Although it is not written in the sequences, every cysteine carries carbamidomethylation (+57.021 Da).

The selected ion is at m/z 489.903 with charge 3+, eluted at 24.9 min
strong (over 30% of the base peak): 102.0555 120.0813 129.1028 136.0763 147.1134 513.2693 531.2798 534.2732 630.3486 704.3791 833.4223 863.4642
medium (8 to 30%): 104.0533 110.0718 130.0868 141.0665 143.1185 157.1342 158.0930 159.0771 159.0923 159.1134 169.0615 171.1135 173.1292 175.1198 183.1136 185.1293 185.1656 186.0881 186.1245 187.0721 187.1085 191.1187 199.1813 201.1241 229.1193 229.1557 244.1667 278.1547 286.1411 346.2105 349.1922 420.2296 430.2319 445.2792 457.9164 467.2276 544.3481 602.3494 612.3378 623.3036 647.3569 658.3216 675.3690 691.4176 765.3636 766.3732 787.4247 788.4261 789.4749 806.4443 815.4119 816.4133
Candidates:
#1 TEHMFFDGDKIK	0.60
#2 something else	0.40
Labelled peaks:
- 120.0813: immonium F
- 129.1028: y1-H2O
- 147.1134: y1
- 102.0555: immonium E
- 130.0868: y1-NH3
- 110.0718: immonium H
- 675.3690: y6
- 104.0533: immonium M

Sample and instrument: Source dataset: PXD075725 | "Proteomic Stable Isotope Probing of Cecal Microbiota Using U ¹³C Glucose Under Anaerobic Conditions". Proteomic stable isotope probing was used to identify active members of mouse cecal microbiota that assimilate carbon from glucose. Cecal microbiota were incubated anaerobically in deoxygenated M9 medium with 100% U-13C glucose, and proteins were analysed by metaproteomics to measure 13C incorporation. Conditions of this sample: organism: mouse cecal microbiota; treatment: 100% U-13C glucose labelling; medium: deoxygenated M9 medium with 0.3 g/L sodium thioglycolate; setting: anaerobic incubation. Digestion: trypsin. Acquisition: HCD on Orbitrap Fusion Lumos.